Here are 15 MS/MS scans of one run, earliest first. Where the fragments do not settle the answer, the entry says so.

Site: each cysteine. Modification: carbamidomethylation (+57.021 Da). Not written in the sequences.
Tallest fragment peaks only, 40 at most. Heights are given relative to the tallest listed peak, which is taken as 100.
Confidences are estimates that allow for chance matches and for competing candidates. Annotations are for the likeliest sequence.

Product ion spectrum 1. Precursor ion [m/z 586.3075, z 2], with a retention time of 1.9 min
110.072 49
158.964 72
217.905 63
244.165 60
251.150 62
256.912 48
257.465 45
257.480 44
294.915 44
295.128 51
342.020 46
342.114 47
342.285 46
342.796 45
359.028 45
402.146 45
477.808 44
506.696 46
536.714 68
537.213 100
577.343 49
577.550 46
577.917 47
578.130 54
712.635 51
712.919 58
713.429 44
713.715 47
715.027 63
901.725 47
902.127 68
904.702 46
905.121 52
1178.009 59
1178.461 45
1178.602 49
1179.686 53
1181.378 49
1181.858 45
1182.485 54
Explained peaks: -
Candidate peptides: unassigned
Neutral mass: 1170.600 Da

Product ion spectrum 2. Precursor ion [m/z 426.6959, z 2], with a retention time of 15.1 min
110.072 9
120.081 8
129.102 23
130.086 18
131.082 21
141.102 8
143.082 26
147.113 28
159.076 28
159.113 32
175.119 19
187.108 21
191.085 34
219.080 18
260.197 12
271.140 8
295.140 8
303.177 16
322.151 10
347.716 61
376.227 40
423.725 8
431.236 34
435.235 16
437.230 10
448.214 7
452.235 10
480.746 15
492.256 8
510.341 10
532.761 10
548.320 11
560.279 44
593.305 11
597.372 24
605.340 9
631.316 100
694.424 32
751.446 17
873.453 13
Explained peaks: y(1)+ at 175.119; y(4)+ at 448.214; a(2)+ at 159.076; immonium F at 120.081
Candidate peptides:
- GEFAGESR [tentative]
Neutral mass: 851.377 Da
Further peaks fit a co-eluting peptide: TGPSHILK/2 at m/z 426.75, with y(1)+ at 147.113; y(2)+ at 260.197; y(4)+ at 510.341; b(6)+ at 593.305; y(5)+ at 597.372; y(6)+ at 694.424; y(7)+ at 751.446

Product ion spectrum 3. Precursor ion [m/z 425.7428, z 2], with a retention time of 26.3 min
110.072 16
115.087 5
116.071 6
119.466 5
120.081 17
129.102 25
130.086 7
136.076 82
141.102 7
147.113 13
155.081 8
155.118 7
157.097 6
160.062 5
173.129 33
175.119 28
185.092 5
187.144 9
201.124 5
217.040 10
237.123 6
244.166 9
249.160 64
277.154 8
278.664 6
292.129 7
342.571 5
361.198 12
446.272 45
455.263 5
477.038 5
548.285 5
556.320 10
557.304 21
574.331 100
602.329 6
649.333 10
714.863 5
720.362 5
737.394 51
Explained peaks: y(1)+ at 175.119; y(4)+ at 446.272; y(5)+ at 574.331; y(6)+ at 737.394; b(2)+ at 277.154; y(5)-H2O+ at 556.320; y(5)-NH3+ at 557.304; y(5)-H2O++ at 278.664; y(6)-NH3+ at 720.362; a(2)+ at 249.160; internal YQ at 292.129; immonium Y at 136.076
Candidate peptides:
- IYQGTLR [fair]
Neutral mass: 849.471 Da

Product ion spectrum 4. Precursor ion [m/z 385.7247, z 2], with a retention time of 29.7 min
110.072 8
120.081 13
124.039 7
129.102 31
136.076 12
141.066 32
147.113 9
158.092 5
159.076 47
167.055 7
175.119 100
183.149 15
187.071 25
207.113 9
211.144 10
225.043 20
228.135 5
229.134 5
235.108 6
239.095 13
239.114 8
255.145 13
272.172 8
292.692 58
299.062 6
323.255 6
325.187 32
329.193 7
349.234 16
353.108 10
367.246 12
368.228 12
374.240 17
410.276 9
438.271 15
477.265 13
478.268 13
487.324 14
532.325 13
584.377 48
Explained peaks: y(1)+ at 147.113; y(3)+ at 374.240; y(4)+ at 487.324; y(5)+ at 584.377; y(5)++ at 292.692; b(2)+ at 187.071; y(1)-H2O+ at 129.102; a(2)+ at 159.076; internal PIN at 325.187; internal PINI at 438.271
Candidate peptides:
- GEPINIK [fair]
Neutral mass: 769.435 Da

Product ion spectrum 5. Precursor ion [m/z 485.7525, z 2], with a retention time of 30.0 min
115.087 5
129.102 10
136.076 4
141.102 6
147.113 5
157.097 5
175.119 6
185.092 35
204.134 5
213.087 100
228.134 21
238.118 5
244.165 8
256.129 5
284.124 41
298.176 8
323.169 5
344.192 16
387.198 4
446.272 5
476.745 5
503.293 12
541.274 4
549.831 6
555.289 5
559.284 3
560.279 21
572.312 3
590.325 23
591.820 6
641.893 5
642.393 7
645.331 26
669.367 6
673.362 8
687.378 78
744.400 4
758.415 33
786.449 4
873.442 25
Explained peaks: y(1)+ at 147.113; y(1)-H2O+ at 129.102; precursor-H2O++ at 476.745; immonium Y at 136.076
Candidate peptides:
- QLAGYYQK [speculative]
- PASYLTYR [speculative]
The fragments do not clearly separate these candidates.
Neutral mass: 969.490 Da

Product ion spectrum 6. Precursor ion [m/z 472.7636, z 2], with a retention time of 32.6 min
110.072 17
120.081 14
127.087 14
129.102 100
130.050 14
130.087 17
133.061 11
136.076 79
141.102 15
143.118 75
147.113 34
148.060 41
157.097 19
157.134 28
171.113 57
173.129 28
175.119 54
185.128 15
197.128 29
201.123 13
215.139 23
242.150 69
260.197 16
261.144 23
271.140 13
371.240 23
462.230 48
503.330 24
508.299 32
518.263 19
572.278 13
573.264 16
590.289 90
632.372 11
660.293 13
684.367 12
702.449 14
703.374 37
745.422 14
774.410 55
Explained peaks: y(1)+ at 175.119; y(4)+ at 462.230; y(5)+ at 590.289; y(6)+ at 703.374; y(7)+ at 774.410; b(2)+ at 171.113; b(3)+ at 242.150; y(5)-H2O+ at 572.278; y(5)-NH3+ at 573.264; a(2)+ at 143.118; internal LA-CO at 157.134; internal LA at 185.128
Candidate peptides:
- GLAIQSAER [good]
Formula: C39H69N13O14; Neutral mass: 943.513 Da

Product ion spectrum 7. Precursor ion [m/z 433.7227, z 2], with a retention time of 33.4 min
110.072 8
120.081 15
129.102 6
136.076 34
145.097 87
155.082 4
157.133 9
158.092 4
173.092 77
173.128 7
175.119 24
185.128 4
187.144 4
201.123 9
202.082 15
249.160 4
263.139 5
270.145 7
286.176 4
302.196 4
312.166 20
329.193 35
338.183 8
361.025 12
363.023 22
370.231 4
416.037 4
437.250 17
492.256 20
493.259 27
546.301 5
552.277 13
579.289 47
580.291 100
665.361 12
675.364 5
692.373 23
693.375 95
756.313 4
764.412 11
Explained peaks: y(1)+ at 175.119; y(2)+ at 338.183; y(3)+ at 437.250; y(4)+ at 552.277; y(5)+ at 665.361; b(2)+ at 202.082; y(1)-NH3+ at 158.092; immonium Y at 136.076
Candidate peptides:
- SNLDVYR [good]
Formula: C37H59N11O13; Neutral mass: 865.431 Da
Further peaks fit a co-eluting peptide: TALSYPGR/2 at m/z 432.73, with b(2)+ at 173.092; b(3)+ at 286.176; y(3)+ at 329.193; y(4)+ at 492.256; y(5)+ at 579.289; y(6)+ at 692.373

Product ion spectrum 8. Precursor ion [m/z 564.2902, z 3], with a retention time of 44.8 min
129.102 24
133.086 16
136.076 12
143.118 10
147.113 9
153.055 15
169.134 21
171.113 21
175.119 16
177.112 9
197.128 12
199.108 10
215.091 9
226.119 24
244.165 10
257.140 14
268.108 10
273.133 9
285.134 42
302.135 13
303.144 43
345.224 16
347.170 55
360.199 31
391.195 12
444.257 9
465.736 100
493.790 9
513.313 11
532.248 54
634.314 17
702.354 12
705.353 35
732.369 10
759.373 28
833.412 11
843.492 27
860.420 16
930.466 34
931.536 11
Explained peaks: y(1)+ at 175.119; y(4)+ at 360.199; y(6)+ at 532.248; y(8)+ at 702.354; y(9)+ at 759.373; y(10)+ at 860.420; b(6)+ at 732.369; b(4)-NH3++ at 257.140
Candidate peptides:
- STK[GG]VMAVTGGIGDGGAR [good]
Formula: C68H119N23O25S; Neutral mass: 1689.849 Da

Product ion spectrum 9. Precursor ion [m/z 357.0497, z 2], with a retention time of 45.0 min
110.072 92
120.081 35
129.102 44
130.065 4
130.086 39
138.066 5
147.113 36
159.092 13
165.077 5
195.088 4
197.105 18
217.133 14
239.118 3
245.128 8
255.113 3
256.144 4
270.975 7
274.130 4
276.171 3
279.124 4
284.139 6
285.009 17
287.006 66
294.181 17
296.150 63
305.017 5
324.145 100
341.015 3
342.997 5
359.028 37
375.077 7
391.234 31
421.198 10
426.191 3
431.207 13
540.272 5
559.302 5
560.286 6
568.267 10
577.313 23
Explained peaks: -
Candidate peptides: no confident match
Neutral mass: 712.085 Da

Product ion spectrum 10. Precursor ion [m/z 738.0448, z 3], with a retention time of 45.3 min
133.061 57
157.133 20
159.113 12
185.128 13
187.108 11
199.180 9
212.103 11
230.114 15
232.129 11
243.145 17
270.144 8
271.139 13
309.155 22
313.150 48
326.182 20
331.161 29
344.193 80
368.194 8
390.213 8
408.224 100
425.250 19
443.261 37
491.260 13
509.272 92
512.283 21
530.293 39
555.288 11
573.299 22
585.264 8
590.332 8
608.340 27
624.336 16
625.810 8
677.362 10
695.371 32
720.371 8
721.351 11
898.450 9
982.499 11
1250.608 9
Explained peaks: -
Candidate peptides: unknown
Neutral mass: 2211.113 Da

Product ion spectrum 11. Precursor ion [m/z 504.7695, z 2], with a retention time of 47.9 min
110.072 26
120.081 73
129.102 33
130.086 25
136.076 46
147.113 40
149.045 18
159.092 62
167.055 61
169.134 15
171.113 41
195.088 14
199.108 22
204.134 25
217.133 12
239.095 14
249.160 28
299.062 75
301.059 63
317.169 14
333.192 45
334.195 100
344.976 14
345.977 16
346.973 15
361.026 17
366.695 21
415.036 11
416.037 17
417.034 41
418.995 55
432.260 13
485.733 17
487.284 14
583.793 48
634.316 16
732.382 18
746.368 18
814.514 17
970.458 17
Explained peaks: y(1)+ at 147.113; y(3)+ at 432.260; y(5)+ at 732.382; y(5)++ at 366.695; y(1)-H2O+ at 129.102; y(1)-NH3+ at 130.086; a(2)+ at 249.160; immonium H at 110.072; immonium Y at 136.076; immonium W at 159.092
Candidate peptides:
- YIHYWVK [speculative]
Neutral mass: 1007.524 Da

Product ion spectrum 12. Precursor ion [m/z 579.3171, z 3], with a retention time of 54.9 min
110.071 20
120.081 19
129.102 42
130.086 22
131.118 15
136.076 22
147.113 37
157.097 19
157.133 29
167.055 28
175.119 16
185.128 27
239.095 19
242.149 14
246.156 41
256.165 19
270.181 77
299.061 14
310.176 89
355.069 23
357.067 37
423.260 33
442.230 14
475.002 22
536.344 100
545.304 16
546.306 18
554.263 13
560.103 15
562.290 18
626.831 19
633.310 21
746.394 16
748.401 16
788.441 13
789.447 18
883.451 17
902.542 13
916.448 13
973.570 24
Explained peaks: y(1)+ at 175.119; y(5)+ at 633.310; y(6)+ at 746.394; y(7)+ at 883.451; y(7)++ at 442.230; y(11)++ at 626.831; b(2)+ at 242.149; immonium H at 110.071
Candidate peptides:
- LQK[GG]GQAIHINWTGR [good]
Formula: C76H122N26O21; Neutral mass: 1734.929 Da

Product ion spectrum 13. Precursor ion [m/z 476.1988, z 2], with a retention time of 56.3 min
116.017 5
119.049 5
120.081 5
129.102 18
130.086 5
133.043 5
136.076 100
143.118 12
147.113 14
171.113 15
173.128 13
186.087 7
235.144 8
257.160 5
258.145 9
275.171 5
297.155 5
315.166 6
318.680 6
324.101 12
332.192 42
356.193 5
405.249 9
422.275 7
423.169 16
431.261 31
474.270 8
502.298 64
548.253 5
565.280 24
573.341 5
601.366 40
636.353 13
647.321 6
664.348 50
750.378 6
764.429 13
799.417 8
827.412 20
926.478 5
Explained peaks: -
Candidate peptides: no reliable match
Neutral mass: 950.383 Da

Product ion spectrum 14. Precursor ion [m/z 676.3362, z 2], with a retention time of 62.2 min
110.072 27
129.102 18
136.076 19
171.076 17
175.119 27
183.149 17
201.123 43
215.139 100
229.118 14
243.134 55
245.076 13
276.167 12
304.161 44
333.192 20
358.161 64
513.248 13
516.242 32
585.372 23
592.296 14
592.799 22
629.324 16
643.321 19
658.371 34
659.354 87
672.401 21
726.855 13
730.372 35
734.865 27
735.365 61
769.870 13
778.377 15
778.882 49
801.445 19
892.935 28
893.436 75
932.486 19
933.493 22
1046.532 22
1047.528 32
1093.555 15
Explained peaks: -
Candidate peptides: no reliable match
Neutral mass: 1350.658 Da
A peptide near this m/z would explain some peaks: LEDISPSTHNMESPIVTR/3 at m/z 676.00, with y(1)+ at 175.119; b(2)+ at 243.134; y(2)+ at 276.167; b(3)+ at 358.161; y(5)+ at 585.372; y(6)+ at 672.401; y(7)+ at 801.445; y(8)+ at 932.486; y(9)+ at 1046.532

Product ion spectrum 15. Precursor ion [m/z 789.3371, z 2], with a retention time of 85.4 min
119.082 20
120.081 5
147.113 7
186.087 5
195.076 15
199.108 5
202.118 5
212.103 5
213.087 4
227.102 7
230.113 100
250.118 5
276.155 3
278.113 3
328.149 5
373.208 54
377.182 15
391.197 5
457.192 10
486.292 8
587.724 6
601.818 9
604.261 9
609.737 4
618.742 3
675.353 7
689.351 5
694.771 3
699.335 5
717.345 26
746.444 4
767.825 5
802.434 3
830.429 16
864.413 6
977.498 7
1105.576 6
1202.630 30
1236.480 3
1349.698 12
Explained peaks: -
Candidate peptides: unidentified
Neutral mass: 1576.660 Da
A peptide near this m/z would explain some peaks: TQFPTEEFLIPEK/2 at m/z 789.91, with y(1)+ at 147.113; b(2)+ at 230.113; y(2)+ at 276.155; y(3)+ at 373.208; b(3)+ at 377.182; y(4)+ at 486.292; y(6)+ at 746.444; y(9)+ at 1105.576; y(10)+ at 1202.630; y(11)+ at 1349.698

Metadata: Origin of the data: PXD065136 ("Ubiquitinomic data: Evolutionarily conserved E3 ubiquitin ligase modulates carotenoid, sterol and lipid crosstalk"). The sample derives from Phaffia rhodozyma. Sample conditions: strain: CBS 6938; genotype: wild type; material: cells; time: 12 h culture; extract: K-ε-GG ubiquitin remnant peptide enrichment. The proteins had been digested by trypsin. MS instrument: Q Exactive HF-X | fragmentation: HCD.